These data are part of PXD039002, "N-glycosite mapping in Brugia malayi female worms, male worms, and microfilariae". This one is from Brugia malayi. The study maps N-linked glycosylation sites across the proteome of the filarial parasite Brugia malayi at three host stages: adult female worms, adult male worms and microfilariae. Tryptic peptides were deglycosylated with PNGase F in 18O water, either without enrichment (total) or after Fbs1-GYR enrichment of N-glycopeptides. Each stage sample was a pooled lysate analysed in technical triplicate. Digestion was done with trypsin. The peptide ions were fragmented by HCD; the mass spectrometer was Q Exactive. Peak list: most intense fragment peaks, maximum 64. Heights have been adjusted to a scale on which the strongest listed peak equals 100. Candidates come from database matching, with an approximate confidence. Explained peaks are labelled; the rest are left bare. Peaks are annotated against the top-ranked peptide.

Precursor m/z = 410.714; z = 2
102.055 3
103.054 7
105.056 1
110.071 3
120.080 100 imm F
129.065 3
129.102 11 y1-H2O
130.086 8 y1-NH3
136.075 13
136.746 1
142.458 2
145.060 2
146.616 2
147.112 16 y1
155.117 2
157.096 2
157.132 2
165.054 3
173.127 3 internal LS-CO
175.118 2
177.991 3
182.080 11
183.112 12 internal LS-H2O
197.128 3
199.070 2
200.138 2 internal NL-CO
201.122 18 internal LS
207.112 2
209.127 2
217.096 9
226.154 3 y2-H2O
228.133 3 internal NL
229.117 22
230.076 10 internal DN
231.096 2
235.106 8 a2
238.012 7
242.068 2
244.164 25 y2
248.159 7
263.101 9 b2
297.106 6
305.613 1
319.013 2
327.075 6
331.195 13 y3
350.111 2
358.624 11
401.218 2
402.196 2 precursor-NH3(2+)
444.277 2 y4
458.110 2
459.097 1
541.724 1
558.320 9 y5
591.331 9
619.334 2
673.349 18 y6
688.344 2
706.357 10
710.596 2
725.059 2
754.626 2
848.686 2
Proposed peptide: FDNLSPK, 0.99
Mods: none
Formula: C37H57N9O12
Cleavages seen: 6 of 6
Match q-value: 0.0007
Protein's organism: Brugia malayi
Precursor neutral mass: 819.413 Da
Stretches of unproven order: none